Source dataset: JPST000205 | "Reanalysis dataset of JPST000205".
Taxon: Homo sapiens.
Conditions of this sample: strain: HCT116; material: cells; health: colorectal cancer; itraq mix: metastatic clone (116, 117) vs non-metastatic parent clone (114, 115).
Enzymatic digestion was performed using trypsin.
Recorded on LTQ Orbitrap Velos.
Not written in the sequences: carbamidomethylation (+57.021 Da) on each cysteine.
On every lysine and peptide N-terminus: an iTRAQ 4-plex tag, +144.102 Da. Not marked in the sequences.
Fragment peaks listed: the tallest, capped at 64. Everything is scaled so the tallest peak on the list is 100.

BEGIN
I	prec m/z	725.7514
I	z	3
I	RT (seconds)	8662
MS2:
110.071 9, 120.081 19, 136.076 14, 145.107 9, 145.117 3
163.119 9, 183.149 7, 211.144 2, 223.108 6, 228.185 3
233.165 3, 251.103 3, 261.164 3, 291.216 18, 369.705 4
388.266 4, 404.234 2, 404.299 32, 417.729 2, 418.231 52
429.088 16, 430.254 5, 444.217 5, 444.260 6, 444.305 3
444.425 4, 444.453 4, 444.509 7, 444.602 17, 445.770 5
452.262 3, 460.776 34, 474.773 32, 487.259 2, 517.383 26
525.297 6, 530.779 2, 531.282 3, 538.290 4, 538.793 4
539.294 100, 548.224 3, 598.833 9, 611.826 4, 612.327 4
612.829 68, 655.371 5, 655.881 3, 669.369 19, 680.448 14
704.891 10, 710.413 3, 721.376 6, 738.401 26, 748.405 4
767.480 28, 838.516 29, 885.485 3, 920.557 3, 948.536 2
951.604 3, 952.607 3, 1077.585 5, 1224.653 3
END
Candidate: ERPPNPIEFLASYLLK, probability 99%
Modified residues: only the fixed ones | Explained intensity: 76% | Backbone bonds with an ion: 12 of 15 | Source protein: Protein dpy-30 homolog (DPY30, Q9C005) | Protein positions: 75-90 | Protein's organism: Homo sapiens | Residues the ladder does not order: E1-R2, P3-N5
Explained peaks: immonium F = 120.081, immonium Y = 136.076, tag ion = 145.107, int. PI-CO = 183.149, int. PI = 211.144, int. SY-CO = 223.108, int. FL-CO = 233.165, int. SY = 251.103, int. FL = 261.164, y1 = 291.216, b5^2 = 369.705, y2 = 404.299, b6^2 = 418.231, b2 = 430.254, b7^2 = 474.773, int. PIEF = 487.259, y3 = 517.383, b8-NH3^2 = 530.779, b8-NH3^2 M+1 = 531.282, b8^2 = 539.294, b9^2 = 612.829, b10^2 = 669.369, y4 = 680.448, b11^2 = 704.891, a5 = 710.413, b5-NH3 = 721.376, b5 = 738.401, b12^2 = 748.405, y5 = 767.480, y6 = 838.516, a7 = 920.557, b7 = 948.536, y7 = 951.604, y7 M+1 = 952.607, b8 = 1077.585, b9 = 1224.653